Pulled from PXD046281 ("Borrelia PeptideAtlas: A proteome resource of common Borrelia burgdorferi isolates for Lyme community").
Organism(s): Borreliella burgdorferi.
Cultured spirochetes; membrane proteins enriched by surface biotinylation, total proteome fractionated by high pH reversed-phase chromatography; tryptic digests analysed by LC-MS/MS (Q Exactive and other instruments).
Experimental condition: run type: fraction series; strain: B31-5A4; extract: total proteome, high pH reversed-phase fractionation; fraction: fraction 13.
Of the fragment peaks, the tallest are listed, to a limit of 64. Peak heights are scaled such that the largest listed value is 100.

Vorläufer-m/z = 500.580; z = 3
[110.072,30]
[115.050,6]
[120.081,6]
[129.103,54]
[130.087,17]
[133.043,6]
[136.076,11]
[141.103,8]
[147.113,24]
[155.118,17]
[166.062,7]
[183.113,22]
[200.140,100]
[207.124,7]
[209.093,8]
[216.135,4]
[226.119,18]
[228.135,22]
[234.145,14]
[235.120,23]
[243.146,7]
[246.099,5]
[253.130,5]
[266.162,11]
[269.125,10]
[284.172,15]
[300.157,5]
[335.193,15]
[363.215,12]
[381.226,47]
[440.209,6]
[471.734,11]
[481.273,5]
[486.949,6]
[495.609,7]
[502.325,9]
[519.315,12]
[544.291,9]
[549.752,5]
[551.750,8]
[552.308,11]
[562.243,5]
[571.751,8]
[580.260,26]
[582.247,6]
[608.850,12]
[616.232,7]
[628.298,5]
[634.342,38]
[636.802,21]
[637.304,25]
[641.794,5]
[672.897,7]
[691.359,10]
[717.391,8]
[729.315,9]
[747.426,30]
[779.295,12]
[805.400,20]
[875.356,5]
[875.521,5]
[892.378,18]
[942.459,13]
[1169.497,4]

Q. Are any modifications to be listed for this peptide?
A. Yes, namely carbamidomethylation on C5.

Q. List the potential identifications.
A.
#1 NLLGC[+57.0215]HNFYPHK, firm, 99%

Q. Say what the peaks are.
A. 110.07 (imm. H) | 120.08 (imm. F) | 129.10 (y1-H2O) | 130.09 (y1-NH3) | 133.04 (imm. C(cam)) | 136.08 (imm. Y) | 147.11 (y1) | 200.14 (a2) | 207.12 (internal PH-CO) | 228.14 (b2) | 235.12 (internal PH) | 266.16 (y2-H2O) | 284.17 (y2) | 363.22 (y3-H2O) | 381.23 (y3) | 471.73 (y7(2+)) | 544.29 (y4) | 551.75 (y8(2+)) | 562.24 (internal HNFY) | 571.75 (y9-NH3(2+)) | 580.26 (y9(2+)) | 636.80 (y10(2+)) | 637.30 (y10(2+) M+1) | 691.36 (y5) | 805.40 (y6) | 942.46 (y7)

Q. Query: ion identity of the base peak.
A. mz=200.140; ion=a2; description=the first 2 residues (NL), charge 1+, minus CO

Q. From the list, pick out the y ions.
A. y1, y2, y3, y4, y5, y6, y7, y8, y9 and y10.

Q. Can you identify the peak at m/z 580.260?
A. m/z 580.260 = y9(2+); the last 9 residues (GCHNFYPHK), charge 2+.

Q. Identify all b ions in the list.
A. b2.